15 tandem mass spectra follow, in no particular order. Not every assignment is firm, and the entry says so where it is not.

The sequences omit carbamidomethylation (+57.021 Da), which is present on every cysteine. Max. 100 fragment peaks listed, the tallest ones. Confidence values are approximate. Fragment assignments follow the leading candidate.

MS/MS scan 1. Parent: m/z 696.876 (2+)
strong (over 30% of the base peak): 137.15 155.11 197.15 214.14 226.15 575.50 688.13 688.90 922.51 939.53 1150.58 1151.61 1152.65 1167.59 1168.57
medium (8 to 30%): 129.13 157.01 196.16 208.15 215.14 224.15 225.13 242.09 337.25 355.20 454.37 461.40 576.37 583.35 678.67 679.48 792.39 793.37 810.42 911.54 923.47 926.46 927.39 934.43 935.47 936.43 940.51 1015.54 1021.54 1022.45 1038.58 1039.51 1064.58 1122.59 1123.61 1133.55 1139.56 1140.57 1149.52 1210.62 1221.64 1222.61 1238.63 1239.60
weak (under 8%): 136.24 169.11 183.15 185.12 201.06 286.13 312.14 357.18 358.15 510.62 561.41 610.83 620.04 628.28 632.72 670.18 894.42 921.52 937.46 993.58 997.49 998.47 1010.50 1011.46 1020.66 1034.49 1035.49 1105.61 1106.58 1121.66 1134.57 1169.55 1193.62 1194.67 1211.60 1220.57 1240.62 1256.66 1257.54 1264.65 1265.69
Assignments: 155.11: y1 +K(+8), 226.15: y2 +A, 355.20: y3 +E, 454.37: y4 +V, 583.35: y5 +E, 1064.58: y9, 1151.61: y10 +S, 1264.65: y11 +I, 242.09: b2 +QI, 810.42: b7, 939.53: b8 +E, 1038.58: b9 +V, 1167.59: b10 +E, 1238.63: b11 +A, 137.15: y1-H2O, 208.15: y2-H2O, 337.25: y3-H2O, 1133.55: y10-H2O, 224.15: b2-H2O, 225.13: b2-NH3, 312.14: b3-NH3, 792.39: b7-H2O, 793.37: b7-NH3, 921.52: b8-H2O, 1020.66: b9-H2O, 1021.54: b9-NH3, 1149.52: b10-H2O, 1150.58: b10-NH3, 1220.57: b11-H2O, 1221.64: b11-NH3, 214.14: a2, 911.54: a8, 1139.56: a10, 1210.62: a11, 688.13: precursor-H2O++, 940.51: b8 M+1, 1022.45: b9-NH3 M+1, 1152.65: y10 M+1, 1168.57: b10 M+1, 1222.61: b11-NH3 M+1, 1239.60: b11 M+1, 1265.69: y11 M+1
Top hit: QISSLR(+10)DEVEAK(+8)
Confidence in the match: very strong
Modified residues: a heavy SILAC label on R6 and a heavy SILAC label on K12
Stretches of unproven order: S4-D7

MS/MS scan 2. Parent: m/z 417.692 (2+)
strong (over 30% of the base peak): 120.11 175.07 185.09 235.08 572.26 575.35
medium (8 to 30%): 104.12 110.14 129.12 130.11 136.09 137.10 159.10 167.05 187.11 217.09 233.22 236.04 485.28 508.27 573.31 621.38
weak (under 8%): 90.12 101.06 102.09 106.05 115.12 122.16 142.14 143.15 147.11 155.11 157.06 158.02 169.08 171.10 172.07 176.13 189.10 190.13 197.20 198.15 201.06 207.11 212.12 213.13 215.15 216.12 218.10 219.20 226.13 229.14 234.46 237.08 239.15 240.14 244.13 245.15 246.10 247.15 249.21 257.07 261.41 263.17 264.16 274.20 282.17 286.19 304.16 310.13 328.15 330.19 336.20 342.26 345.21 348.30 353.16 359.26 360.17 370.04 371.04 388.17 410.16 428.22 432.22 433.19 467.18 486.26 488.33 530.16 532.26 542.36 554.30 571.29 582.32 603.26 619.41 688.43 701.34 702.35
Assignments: 185.09: y1 +R(+10), 428.22: y3 +GW, 485.28: y4 +G, 572.26: y5 +S, 263.17: b2 +DF, 167.05: y1-H2O, 235.08: a2, 120.11: imm. F, 159.10: imm. W, 486.26: y4 M+1, 573.31: y5 M+1
Top hit: DFSGGWR(+10)
Confidence in the match: very strong
Modified residues: a heavy SILAC label on R7
Stretches of unproven order: D1-F2, G5-W6

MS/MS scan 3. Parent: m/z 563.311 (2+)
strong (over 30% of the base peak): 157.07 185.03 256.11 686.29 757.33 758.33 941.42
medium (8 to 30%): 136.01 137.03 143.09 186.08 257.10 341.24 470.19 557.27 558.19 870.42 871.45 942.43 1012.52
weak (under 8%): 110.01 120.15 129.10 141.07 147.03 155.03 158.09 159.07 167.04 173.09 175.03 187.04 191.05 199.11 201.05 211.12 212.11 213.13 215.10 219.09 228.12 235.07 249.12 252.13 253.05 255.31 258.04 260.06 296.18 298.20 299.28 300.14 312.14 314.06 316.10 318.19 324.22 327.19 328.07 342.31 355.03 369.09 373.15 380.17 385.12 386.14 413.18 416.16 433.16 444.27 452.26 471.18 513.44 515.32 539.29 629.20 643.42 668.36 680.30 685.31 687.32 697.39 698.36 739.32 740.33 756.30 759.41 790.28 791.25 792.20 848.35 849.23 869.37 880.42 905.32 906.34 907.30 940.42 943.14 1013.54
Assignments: 314.06: y2 +ER(+10), 413.18: y3 +V, 470.19: y4 +G, 557.27: y5 +S, 686.29: y6 +E, 757.33: y7 +A, 870.42: y8 +I, 941.42: y9 +A, 1012.52: y10 +A, 256.11: b3 +LAA, 539.29: y5-H2O, 668.36: y6-H2O, 739.32: y7-H2O, 157.07: a2, 228.12: a3, 341.24: a4, 185.03: y1 or b2, 558.19: y5 M+1, 687.32: y6 M+1, 758.33: y7 M+1, 871.45: y8 M+1, 942.43: y9 M+1, 1013.54: y10 M+1
Top hit: LAAIAESGVER(+10)
Confidence in the match: very strong
Modified residues: a heavy SILAC label on R11
Stretches of unproven order: E10-R11

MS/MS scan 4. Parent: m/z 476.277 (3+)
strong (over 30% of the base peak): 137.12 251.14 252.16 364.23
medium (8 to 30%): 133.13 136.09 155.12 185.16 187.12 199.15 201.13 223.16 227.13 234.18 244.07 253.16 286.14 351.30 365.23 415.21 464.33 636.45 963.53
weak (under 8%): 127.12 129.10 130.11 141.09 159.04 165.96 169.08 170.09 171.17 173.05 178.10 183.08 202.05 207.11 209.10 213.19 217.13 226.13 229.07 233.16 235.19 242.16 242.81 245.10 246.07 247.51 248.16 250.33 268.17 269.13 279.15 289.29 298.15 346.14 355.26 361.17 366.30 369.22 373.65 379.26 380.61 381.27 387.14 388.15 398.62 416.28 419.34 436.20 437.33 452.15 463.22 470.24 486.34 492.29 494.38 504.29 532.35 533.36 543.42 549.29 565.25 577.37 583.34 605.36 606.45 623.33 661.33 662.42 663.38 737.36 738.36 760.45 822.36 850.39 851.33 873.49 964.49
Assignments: 155.12: y1 +K(+8), 252.16: y2 +P, 351.30: y3 +V, 464.33: y4 +I, 636.45: y6 +GD, 822.36: y8 +GE, 227.13: b2 +IL, 364.23: b3 +H, 605.36: b5 +LQ, 662.42: b6 +G, 963.53: b9 +EGD, 137.12: y1-H2O, 234.18: y2-H2O, 199.15: a2, 365.23: b3 M+1, 663.38: b6 M+1, 964.49: b9 M+1
Top hit: ILHLQGEGDIVPK(+8)
Confidence in the match: very strong
Modified residues: a heavy SILAC label on K13
Stretches of unproven order: L4-Q5, G8-D9

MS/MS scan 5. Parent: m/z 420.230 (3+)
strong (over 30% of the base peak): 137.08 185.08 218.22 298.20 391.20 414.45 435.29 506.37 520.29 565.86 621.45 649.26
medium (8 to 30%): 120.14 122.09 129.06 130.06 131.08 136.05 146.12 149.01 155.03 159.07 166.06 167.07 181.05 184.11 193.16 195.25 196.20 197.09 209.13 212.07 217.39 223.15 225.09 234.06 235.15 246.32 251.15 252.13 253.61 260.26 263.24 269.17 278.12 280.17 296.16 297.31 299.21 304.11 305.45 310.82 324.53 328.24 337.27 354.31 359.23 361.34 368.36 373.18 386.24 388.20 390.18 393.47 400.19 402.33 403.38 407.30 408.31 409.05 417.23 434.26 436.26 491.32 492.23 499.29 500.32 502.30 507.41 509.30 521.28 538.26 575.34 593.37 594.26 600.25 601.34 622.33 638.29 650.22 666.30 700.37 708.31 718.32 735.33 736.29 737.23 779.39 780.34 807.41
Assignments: 185.08: y1 +R(+10), 298.20: y2 +L, 435.29: y3 +H, 218.22: y3++, 506.37: y4 +A, 593.37: y5 +S, 297.31: y5++, 565.86: y9++, 408.31: b3 +QLR(+10), 666.30: b5 +EE, 520.29: b4-NH3, 509.30: y8++ or a4, 414.45: precursor-H2O+++, 436.26: y3 M+1, 507.41: y4 M+1, 521.28: b4-NH3 M+1, 594.26: y5 M+1
Top hit: QLR(+10)EESAHLR(+10)
Confidence in the match: very strong
Modified residues: a heavy SILAC label on R3 and a heavy SILAC label on R10
Stretches of unproven order: L2-R3

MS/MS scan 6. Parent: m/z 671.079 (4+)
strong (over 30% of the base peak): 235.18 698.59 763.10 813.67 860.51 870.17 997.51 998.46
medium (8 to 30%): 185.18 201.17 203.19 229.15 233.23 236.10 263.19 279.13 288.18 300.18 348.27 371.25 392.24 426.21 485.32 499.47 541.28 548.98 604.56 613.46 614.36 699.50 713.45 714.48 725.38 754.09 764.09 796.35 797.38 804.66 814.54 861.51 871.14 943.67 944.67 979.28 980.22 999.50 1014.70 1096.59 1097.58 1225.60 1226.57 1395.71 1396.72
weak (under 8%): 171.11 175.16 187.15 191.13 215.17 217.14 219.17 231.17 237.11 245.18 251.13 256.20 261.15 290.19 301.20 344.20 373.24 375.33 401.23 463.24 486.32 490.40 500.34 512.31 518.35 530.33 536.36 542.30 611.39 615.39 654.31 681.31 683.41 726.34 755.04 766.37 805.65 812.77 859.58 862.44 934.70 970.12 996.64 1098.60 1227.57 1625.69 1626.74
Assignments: 185.18: y1 +R(+10), 348.27: y2 +Y, 485.32: y3 +H, 614.36: y4 +E, 713.45: y5 +V, 860.51: y6 +F, 997.51: y7 +H, 499.47: y7++, 1096.59: y8 +V, 548.98: y8++, 1225.60: y9 +E, 613.46: y9++, 1395.71: y11 +GL, 698.59: y11++, 763.10: y12++ +E, 813.67: y13++ +T, 870.17: y14++ +I, 943.67: y15++ +F, 979.28: y16++ +A, 1014.70: y17++ +A, 263.19: b2 +DF, 426.21: b3 +Y, 541.28: b4 +D, 654.31: b5 +L, 725.38: b6 +A, 796.35: b7 +A, 754.09: y12-H2O++, 804.66: y13-H2O++, 970.12: y16-H2O++, 245.18: b2-H2O, 235.18: a2, 486.32: y3 M+1, 615.39: y4 M+1, 714.48: y5 M+1, 726.34: b6 M+1, 797.38: b7 M+1, 861.51: y6 M+1, 998.46: y7 M+1, 1097.58: y8 M+1, 1226.57: y9 M+1, 1396.72: y11 M+1
Top hit: DFYDLAAFITEGLEVHFVEHYR(+10)
Confidence in the match: very strong
Modified residues: a heavy SILAC label on R22
Stretches of unproven order: D1-F2, G12-L13

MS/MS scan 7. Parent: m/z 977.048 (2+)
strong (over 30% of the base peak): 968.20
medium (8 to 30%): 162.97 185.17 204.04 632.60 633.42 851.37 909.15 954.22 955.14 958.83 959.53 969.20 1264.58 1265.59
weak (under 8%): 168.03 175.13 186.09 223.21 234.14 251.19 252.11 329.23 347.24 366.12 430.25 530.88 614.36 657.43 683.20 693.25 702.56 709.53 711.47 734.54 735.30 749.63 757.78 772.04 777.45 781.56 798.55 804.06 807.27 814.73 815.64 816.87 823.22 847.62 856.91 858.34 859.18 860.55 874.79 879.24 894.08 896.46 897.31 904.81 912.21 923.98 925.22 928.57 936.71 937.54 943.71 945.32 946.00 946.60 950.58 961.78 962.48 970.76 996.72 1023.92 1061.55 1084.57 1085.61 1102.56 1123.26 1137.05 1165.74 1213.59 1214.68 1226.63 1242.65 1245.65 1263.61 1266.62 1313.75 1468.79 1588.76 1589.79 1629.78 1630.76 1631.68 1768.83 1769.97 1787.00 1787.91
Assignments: nothing assigned
Top hit: none found

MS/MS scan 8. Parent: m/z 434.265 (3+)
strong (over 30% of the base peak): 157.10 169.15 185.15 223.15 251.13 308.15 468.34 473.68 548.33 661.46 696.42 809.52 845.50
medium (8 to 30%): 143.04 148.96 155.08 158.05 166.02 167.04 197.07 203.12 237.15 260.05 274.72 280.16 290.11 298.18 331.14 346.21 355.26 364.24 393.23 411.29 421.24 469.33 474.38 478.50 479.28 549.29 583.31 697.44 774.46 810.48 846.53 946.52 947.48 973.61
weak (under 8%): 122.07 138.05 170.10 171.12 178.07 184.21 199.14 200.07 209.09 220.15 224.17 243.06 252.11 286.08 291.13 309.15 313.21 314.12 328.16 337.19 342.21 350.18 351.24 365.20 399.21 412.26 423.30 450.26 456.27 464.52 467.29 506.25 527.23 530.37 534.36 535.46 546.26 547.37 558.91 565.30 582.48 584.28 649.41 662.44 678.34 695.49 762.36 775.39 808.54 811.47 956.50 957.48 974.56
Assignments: 185.15: y1 +R(+10), 298.18: y2 +I, 411.29: y3 +I, 548.33: y4 +H, 274.72: y4++, 661.46: y5 +L, 331.14: y5++, 774.46: y6 +L, 845.50: y7 +A, 423.30: y7++, 973.61: y8 +Q, 197.07: b2 +PV, 328.16: b3 +M, 456.27: b4 +Q, 527.23: b5 +A, 558.91: b10++, 167.04: y1-H2O, 280.16: y2-H2O, 393.23: y3-H2O, 530.37: y4-H2O, 169.15: a2, 412.26: y3 M+1, 549.29: y4 M+1, 662.44: y5 M+1, 775.39: y6 M+1, 846.53: y7 M+1, 974.56: y8 M+1
Top hit: PVMQALLHIIR(+10)
Confidence in the match: very strong
Modified residues: a heavy SILAC label on R11
Stretches of unproven order: P1-V2

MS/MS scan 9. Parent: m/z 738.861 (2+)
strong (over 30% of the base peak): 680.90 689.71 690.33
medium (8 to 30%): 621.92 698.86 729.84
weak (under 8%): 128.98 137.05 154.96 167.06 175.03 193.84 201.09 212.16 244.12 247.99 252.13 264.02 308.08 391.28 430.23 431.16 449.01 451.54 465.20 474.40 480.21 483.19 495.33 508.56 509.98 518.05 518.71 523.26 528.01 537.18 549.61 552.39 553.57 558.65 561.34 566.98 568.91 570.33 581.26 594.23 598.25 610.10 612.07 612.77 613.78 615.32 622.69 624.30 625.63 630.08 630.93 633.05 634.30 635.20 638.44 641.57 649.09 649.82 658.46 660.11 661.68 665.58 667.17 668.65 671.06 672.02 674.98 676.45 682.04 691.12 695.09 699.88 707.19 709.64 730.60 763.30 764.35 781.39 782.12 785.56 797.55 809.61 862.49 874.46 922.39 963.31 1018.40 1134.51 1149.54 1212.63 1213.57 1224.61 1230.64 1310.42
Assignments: 264.02: b2 +R(+10)P, 615.32: b6, 137.05: y1-H2O, 1212.63: y13-H3PO4, 781.39: b8-H3PO4, 391.28: b8-H3PO4++, 1224.61: b13-H3PO4, 612.77: b13-H3PO4++, 689.71: precursor-H3PO4++, 729.84: precursor-H2O++
Top hit: R(+10)PAGGR(+10)PS(ph)PSAMGK(+8)
Confidence in the match: strong
Alternative assignments: R(+10)PAGGR(+10)PSPS(ph)AMGK(+8) [very weak]
The peaks do not settle the modification site.
Modified residues: a heavy SILAC label on R1, a heavy SILAC label on R6, phosphorylation on S8 and a heavy SILAC label on K14
Stretches of unproven order: R1-P2, A3-R6, P7-K14

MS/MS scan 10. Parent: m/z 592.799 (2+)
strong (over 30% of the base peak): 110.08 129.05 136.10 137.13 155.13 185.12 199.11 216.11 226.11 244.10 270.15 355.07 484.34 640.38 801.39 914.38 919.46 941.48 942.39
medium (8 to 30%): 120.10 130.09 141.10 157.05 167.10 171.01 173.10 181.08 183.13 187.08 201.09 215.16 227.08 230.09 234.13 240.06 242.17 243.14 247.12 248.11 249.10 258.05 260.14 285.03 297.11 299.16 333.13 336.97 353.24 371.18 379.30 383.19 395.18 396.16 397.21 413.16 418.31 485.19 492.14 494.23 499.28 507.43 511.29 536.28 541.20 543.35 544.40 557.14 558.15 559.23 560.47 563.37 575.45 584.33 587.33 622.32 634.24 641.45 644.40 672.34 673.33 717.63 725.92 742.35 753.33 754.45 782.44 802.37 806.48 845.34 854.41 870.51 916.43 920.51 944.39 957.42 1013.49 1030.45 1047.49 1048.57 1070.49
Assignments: 155.13: y1 +K(+8), 270.15: y2 +D, 383.19: y3 +I, 511.29: y4 +Q, 640.38: y5 +E, 753.33: y6 +I, 854.41: y7 +T, 941.48: y8 +S, 1070.49: y9 +E, 244.10: b2 +NE, 1030.45: b9, 137.13: y1-H2O, 494.23: y4-NH3, 622.32: y5-H2O, 226.11: b2-H2O, 216.11: a2
Top hit: NESTIEQIDK(+8)
Confidence in the match: very strong
Modified residues: a heavy SILAC label on K10
Stretches of unproven order: none

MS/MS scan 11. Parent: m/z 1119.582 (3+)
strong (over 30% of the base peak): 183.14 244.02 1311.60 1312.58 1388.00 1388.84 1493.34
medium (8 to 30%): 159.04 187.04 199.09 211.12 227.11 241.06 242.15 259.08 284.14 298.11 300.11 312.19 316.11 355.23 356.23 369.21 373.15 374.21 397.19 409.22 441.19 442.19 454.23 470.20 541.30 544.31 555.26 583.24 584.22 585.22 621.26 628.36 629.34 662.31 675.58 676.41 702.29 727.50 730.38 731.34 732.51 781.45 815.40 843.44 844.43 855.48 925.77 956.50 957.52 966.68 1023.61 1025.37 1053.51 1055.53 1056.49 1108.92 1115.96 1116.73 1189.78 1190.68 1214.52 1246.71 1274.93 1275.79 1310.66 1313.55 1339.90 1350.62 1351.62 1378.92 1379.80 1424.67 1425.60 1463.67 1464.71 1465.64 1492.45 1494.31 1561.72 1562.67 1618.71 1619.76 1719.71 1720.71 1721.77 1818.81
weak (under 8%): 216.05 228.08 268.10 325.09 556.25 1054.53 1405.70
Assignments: 242.15: y2 +SK(+8), 355.23: y3 +L, 541.30: y4 +W, 628.36: y5 +S, 727.50: y6 +V, 855.48: y7 +Q, 1214.52: y10 +TEE, 1311.60: y11 +P, 1424.67: y12 +I, 1561.72: y13 +H, 1618.71: y14 +G, 1719.71: y15 +T, 1818.81: y16 +V, 966.68: y17++ +L, 1115.96: y19++ +WL, 1189.78: y20++ +F, 1274.93: y22++ +GL, 1388.00: y24++ +PE, 925.77: y24+++, 244.02: b3 +GGE, 373.15: b4 +E, 470.20: b5 +P, 583.24: b6 +L, 662.31: b7-H2O, 216.05: a3, 555.26: a6, 159.04: imm. W, 374.21: b4 M+1, 584.22: b6 M+1, 629.34: y5 M+1, 1562.67: y13 M+1, 1619.76: y14 M+1, 1720.71: y15 M+1
Top hit: GGEEPLPEGLFWLLVTGHIPTEEQVSWLSK(+8)
Confidence in the match: very strong
Modified residues: a heavy SILAC label on K30
Stretches of unproven order: G1-E3, P7-E8, G9-L10, W12-L13, T21-E23, S29-K30

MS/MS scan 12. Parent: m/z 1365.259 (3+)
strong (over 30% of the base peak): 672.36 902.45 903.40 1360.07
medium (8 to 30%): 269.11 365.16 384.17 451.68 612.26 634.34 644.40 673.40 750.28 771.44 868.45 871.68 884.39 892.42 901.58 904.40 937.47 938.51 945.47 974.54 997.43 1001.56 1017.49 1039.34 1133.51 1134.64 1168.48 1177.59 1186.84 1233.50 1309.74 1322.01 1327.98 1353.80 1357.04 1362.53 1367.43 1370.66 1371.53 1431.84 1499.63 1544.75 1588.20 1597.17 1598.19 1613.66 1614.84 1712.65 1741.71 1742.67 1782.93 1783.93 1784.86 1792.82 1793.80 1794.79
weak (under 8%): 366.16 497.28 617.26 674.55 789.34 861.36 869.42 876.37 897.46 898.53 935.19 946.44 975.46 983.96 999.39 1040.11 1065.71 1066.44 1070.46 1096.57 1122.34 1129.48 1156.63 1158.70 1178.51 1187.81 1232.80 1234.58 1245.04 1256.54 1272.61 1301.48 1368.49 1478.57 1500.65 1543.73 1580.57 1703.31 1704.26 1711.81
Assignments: 269.11: y2 +HI, 384.17: y3 +D, 497.28: y4 +L, 612.26: y5 +D, 902.45: y8 +PGK(+8), 451.68: y8++, 1017.49: y9 +D, 1233.50: y11 +SE, 617.26: y11++, 861.36: y15++, 1133.51: y20++, 1613.66: y28++, 1711.81: y30++ +PV, 365.16: b3 +LK(+8)D, 672.36: b6 +LGH, 868.45: b8 +PV, 997.43: b9 +E, 1370.66: b12 +EED, 1499.63: b13 +E, 871.68: b15++ +LE, 884.39: y8-H2O, 999.39: y9-H2O, 644.40: a6, 750.28: b13++ or y20-H2O+++, 1362.53: y12 or y24++, 1741.71: b15 or b31++, 673.40: b6 M+1, 903.40: y8 M+1, 1234.58: y11 M+1, 1500.65: b13 M+1
Top hit: LK(+8)DLGHPVEEEDELESGDQEDEDDESEDPGK(+8)DLDHI
Confidence in the match: very strong
Modified residues: a heavy SILAC label on K2 and a heavy SILAC label on K31
Stretches of unproven order: L1-D3, L4-H6, P7-V8, E10-D12, L14-E15, G17-D21, E22-E25, S26-E27, P29-K31, H35-I36

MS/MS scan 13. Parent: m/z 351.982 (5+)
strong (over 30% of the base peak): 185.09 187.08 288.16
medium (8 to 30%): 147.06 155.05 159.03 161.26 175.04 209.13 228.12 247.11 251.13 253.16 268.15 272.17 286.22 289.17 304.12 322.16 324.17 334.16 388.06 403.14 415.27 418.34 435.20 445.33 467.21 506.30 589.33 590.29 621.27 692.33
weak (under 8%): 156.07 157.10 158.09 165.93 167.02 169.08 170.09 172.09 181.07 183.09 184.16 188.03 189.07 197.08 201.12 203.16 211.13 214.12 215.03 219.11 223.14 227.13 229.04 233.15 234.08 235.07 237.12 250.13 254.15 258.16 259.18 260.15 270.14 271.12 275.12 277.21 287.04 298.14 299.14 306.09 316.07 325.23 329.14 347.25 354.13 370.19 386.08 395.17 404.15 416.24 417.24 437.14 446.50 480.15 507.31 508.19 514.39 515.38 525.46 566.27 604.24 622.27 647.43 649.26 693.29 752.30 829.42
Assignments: 185.09: y1 +R(+10), 322.16: y2 +H, 435.20: y3 +I, 506.30: y4 +A, 621.27: y5 +D, 692.33: y6 +A, 829.42: y7 +H, 415.27: y7++, 304.12: y2-H2O, 334.16: a3, 507.31: y4 M+1, 622.27: y5 M+1, 693.29: y6 M+1
Top hit: FDVHDVTLHADAIHR(+10)
Confidence in the match: very strong
Modified residues: a heavy SILAC label on R15
Stretches of unproven order: F1-L8

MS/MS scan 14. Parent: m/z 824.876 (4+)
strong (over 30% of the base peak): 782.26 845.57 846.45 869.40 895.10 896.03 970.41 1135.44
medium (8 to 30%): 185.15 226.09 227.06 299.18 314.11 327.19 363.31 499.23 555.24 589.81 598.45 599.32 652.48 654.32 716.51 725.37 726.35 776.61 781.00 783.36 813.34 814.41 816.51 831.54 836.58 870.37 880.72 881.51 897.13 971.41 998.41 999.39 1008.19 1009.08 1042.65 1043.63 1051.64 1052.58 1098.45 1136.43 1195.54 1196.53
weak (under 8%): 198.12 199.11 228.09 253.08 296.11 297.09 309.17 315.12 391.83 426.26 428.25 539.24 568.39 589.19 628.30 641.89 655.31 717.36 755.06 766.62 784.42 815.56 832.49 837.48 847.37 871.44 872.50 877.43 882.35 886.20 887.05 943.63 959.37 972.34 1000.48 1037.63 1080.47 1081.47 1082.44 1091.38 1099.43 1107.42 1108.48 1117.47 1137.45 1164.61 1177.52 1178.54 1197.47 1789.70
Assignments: 185.15: y1 +R(+10), 299.18: y2 +N, 428.25: y3 +E, 499.23: y4 +A, 628.30: y5 +E, 725.37: y6 +P, 363.31: y6++, 782.26: y7 +G, 391.83: y7++, 869.40: y8 +S, 970.41: y9 +T, 1098.45: y10 +Q, 1195.54: y11 +P, 598.45: y11++, 641.89: y12++ +S, 755.06: y14++ +PE, 813.34: b7, 998.41: b9 +GQ, 1135.44: b10 +H, 568.39: b10++, 652.48: b12++ +PA, 716.51: b13++ +Q, 781.00: b14++ +E, 845.57: b15++ +E, 895.10: b16++ +V, 943.63: b17++ +P, 1008.19: b18++ +E, 1051.64: b19++ +S, 776.61: b21+++ +PQ, 1080.47: y10-H2O, 1177.52: y11-H2O, 1117.47: b10-H2O, 836.58: b15-H2O++, 1042.65: b19-H2O++, 226.09: a2, 726.35: y6 M+1, 783.36: y7 M+1, 814.41: b7 M+1, 971.41: y9 M+1, 999.39: b9 M+1, 1099.43: y10 M+1, 1136.43: b10 M+1, 1196.53: y11 M+1
Top hit: R(+10)SSEEVDGQHPAQEEVPESPQTSGPEAENR(+10)
Confidence in the match: very strong
Modified residues: a heavy SILAC label on R1 and a heavy SILAC label on R30
Stretches of unproven order: R1-D7, G8-Q9, P11-A12

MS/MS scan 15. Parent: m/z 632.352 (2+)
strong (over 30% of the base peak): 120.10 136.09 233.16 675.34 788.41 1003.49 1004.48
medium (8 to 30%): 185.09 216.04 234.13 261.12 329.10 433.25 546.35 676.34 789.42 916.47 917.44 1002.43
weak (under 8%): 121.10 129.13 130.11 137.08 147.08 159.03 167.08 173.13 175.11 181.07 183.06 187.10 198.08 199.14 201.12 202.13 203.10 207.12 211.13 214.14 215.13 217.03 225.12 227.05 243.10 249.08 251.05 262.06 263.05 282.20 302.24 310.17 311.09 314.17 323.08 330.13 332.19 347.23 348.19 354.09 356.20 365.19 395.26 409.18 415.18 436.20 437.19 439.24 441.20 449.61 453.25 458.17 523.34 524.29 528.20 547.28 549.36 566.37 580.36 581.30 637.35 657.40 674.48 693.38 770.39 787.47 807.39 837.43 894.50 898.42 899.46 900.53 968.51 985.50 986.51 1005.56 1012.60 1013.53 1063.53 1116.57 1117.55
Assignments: 185.09: y1 +R(+10), 332.19: y2 +F, 433.25: y3 +T, 546.35: y4 +I, 675.34: y5 +E, 788.41: y6 +L, 916.47: y7 +Q, 1003.49: y8 +S, 1116.57: y9 +L, 261.12: b2 +FL, 348.19: b3 +S, 167.08: y1-H2O, 314.17: y2-H2O, 415.18: y3-H2O, 657.40: y5-H2O, 329.10: y5-H2O++, 770.39: y6-H2O, 898.42: y7-H2O, 899.46: y7-NH3, 985.50: y8-H2O, 986.51: y8-NH3, 243.10: b2-H2O, 458.17: b4-H2O, 233.16: a2, 547.28: y4 M+1, 676.34: y5 M+1, 789.42: y6 M+1, 900.53: y7-NH3 M+1, 917.44: y7 M+1, 1004.48: y8 M+1, 1117.55: y9 M+1
Top hit: FLSQLEITFR(+10)
Confidence in the match: very strong
Modified residues: a heavy SILAC label on R10
Stretches of unproven order: none

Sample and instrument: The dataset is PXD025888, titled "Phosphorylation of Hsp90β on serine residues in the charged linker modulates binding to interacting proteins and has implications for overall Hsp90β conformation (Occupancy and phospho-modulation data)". Organism(s): Homo sapiens. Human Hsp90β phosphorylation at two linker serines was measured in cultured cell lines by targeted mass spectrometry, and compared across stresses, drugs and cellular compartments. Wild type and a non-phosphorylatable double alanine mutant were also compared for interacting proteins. MS used: Orbitrap Fusion. MS2 resolution: low (0.5 m/z tolerance).